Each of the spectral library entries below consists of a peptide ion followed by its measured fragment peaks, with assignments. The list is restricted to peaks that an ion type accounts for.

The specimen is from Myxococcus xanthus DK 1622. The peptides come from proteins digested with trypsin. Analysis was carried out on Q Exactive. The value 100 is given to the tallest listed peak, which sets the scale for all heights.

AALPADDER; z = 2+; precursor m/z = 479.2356
peak_mz=70.07 | intensity=33 | id=imm. P
peak_mz=84.05 | intensity=9 | id=imm. E-H2O
peak_mz=86.10 | intensity=100 | id=imm. L/I
peak_mz=102.06 | intensity=2 | id=imm. E
peak_mz=115.09 | intensity=8 | id=a2
peak_mz=141.10 | intensity=5 | id=internal PA-CO
peak_mz=143.08 | intensity=12 | id=b2
peak_mz=157.13 | intensity=41 | id=internal AL-CO
peak_mz=169.10 | intensity=5 | id=internal PA
peak_mz=175.12 | intensity=11 | id=y1
peak_mz=183.15 | intensity=2 | id=internal LP-CO
peak_mz=185.13 | intensity=13 | id=internal AL
peak_mz=211.14 | intensity=6 | id=internal LP
peak_mz=256.17 | intensity=3 | id=b3
peak_mz=284.13 | intensity=2 | id=internal PAD
peak_mz=304.16 | intensity=20 | id=y2
peak_mz=351.66 | intensity=26 | id=y6²⁺
peak_mz=399.15 | intensity=4 | id=internal PADD
peak_mz=419.19 | intensity=4 | id=y3
peak_mz=534.22 | intensity=5 | id=y4
peak_mz=605.25 | intensity=9 | id=y5
peak_mz=702.30 | intensity=31 | id=y6
Confidence: secure

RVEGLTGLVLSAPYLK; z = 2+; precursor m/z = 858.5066
peak_mz=129.10 | intensity=30 | id=y1-H2O
peak_mz=130.09 | intensity=16 | id=y1-NH3
peak_mz=136.08 | intensity=19 | id=imm. Y
peak_mz=147.11 | intensity=33 | id=y1
peak_mz=169.10 | intensity=6 | id=internal AP
peak_mz=173.13 | intensity=8 | id=internal LS-CO
peak_mz=187.07 | intensity=6 | id=internal EG
peak_mz=201.12 | intensity=11 | id=internal LS
peak_mz=213.16 | intensity=7 | id=internal LV
peak_mz=233.13 | intensity=26 | id=internal PY-CO
peak_mz=242.19 | intensity=8 | id=y2-H2O
peak_mz=260.20 | intensity=39 | id=y2
peak_mz=261.12 | intensity=32 | id=internal PY
peak_mz=332.16 | intensity=6 | id=internal APY
peak_mz=374.21 | intensity=20 | id=internal PYL
peak_mz=385.22 | intensity=16 | id=b3
peak_mz=413.74 | intensity=8 | id=b8²⁺
peak_mz=423.26 | intensity=6 | id=y3
peak_mz=463.28 | intensity=26 | id=b9²⁺
peak_mz=519.82 | intensity=11 | id=b10²⁺
peak_mz=520.31 | intensity=100 | id=y4
peak_mz=554.33 | intensity=21 | id=b11-H2O²⁺
peak_mz=589.85 | intensity=23 | id=b12-H2O²⁺
peak_mz=591.35 | intensity=13 | id=y5
peak_mz=656.37 | intensity=6 | id=b6
peak_mz=678.38 | intensity=15 | id=y6
peak_mz=713.39 | intensity=7 | id=b7
peak_mz=791.47 | intensity=7 | id=y7
peak_mz=826.48 | intensity=23 | id=b8
peak_mz=849.49 | intensity=7 | id=precursor-H2O²⁺
peak_mz=850.00 | intensity=18 | id=precursor-NH3²⁺
peak_mz=925.55 | intensity=28 | id=b9
peak_mz=1107.66 | intensity=8 | id=b11-H2O
peak_mz=1125.66 | intensity=19 | id=b11
peak_mz=1168.71 | intensity=37 | id=a12
peak_mz=1179.67 | intensity=6 | id=b12-NH3
peak_mz=1196.70 | intensity=86 | id=b12
peak_mz=1331.79 | intensity=7 | id=y13
peak_mz=1428.82 | intensity=10 | id=a14
peak_mz=1456.81 | intensity=24 | id=b14
peak_mz=1541.91 | intensity=8 | id=a15
peak_mz=1569.90 | intensity=14 | id=b15
Confidence: secure

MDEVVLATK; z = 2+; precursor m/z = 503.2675
peak_mz=72.08 | intensity=60 | id=imm. V
peak_mz=74.06 | intensity=6 | id=imm. T
peak_mz=84.05 | intensity=10 | id=imm. E-H2O
peak_mz=84.08 | intensity=64 | id=imm. K-NH3
peak_mz=86.10 | intensity=83 | id=imm. L/I
peak_mz=101.11 | intensity=5 | id=imm. K
peak_mz=102.06 | intensity=14 | id=imm. E
peak_mz=104.05 | intensity=100 | id=imm. M
peak_mz=129.10 | intensity=58 | id=y1-H2O
peak_mz=130.09 | intensity=11 | id=y1-NH3
peak_mz=147.11 | intensity=16 | id=y1
peak_mz=155.08 | intensity=8 | id=internal AT-H2O
peak_mz=173.09 | intensity=5 | id=internal AT
peak_mz=185.16 | intensity=6 | id=internal VL-CO
peak_mz=201.12 | intensity=11 | id=internal EV-CO
peak_mz=213.16 | intensity=4 | id=internal VL
peak_mz=219.08 | intensity=16 | id=a2
peak_mz=229.12 | intensity=10 | id=internal EV
peak_mz=245.08 | intensity=12 | id=internal DE
peak_mz=247.07 | intensity=31 | id=b2
peak_mz=248.16 | intensity=17 | id=y2
peak_mz=319.20 | intensity=16 | id=y3
peak_mz=344.14 | intensity=11 | id=internal DEV
peak_mz=376.12 | intensity=13 | id=b3
peak_mz=432.28 | intensity=13 | id=y4
peak_mz=443.21 | intensity=9 | id=internal DEVV
peak_mz=531.35 | intensity=18 | id=y5
peak_mz=630.42 | intensity=9 | id=y6
peak_mz=759.46 | intensity=10 | id=y7
peak_mz=874.49 | intensity=16 | id=y8
Confidence: secure

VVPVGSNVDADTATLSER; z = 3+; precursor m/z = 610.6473
peak_mz=145.10 | intensity=10 | id=internal TA-CO
peak_mz=155.08 | intensity=13 | id=internal TA-H2O
peak_mz=159.08 | intensity=11 | id=internal DA-CO
peak_mz=169.13 | intensity=55 | id=internal VP-CO
peak_mz=171.15 | intensity=86 | id=a2
peak_mz=173.09 | intensity=9 | id=internal TA
peak_mz=175.12 | intensity=42 | id=y1
peak_mz=187.07 | intensity=19 | id=internal DA
peak_mz=187.14 | intensity=11 | id=internal TL-CO
peak_mz=197.13 | intensity=26 | id=internal VP
peak_mz=199.14 | intensity=36 | id=b2
peak_mz=215.14 | intensity=15 | id=internal TL
peak_mz=254.15 | intensity=10 | id=internal PVG
peak_mz=259.10 | intensity=10 | id=internal GSN
peak_mz=304.16 | intensity=10 | id=y2
peak_mz=341.18 | intensity=9 | id=internal PVGS
peak_mz=358.17 | intensity=9 | id=internal VGSN
peak_mz=391.19 | intensity=55 | id=y3
peak_mz=455.23 | intensity=33 | id=internal PVGSN
peak_mz=504.28 | intensity=51 | id=y4
peak_mz=554.29 | intensity=36 | id=internal PVGSNV
peak_mz=605.33 | intensity=100 | id=y5
peak_mz=676.36 | intensity=62 | id=y6
peak_mz=759.40 | intensity=14 | id=y7-H2O
peak_mz=777.41 | intensity=37 | id=y7
peak_mz=816.39 | intensity=10 | id=y16²⁺
peak_mz=874.42 | intensity=12 | id=y8-H2O
peak_mz=892.43 | intensity=33 | id=y8
peak_mz=945.46 | intensity=10 | id=y9-H2O
peak_mz=963.47 | intensity=23 | id=y9
peak_mz=1060.49 | intensity=17 | id=y10-H2O
peak_mz=1078.50 | intensity=30 | id=y10
Confidence: secure

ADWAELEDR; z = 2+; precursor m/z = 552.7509
peak_mz=84.05 | intensity=6 | id=imm. E-H2O
peak_mz=86.10 | intensity=44 | id=imm. L/I
peak_mz=102.06 | intensity=8 | id=imm. E
peak_mz=159.08 | intensity=21 | id=a2
peak_mz=159.09 | intensity=100 | id=imm. W
peak_mz=175.12 | intensity=37 | id=y1
peak_mz=187.07 | intensity=19 | id=b2
peak_mz=290.15 | intensity=13 | id=y2
peak_mz=373.15 | intensity=8 | id=b3
peak_mz=419.19 | intensity=10 | id=y3
peak_mz=451.20 | intensity=5 | id=y7-NH3²⁺
peak_mz=532.27 | intensity=27 | id=y4
peak_mz=643.31 | intensity=8 | id=y5-H2O
peak_mz=661.31 | intensity=35 | id=y5
peak_mz=732.35 | intensity=49 | id=y6
peak_mz=918.43 | intensity=10 | id=y7
Confidence: secure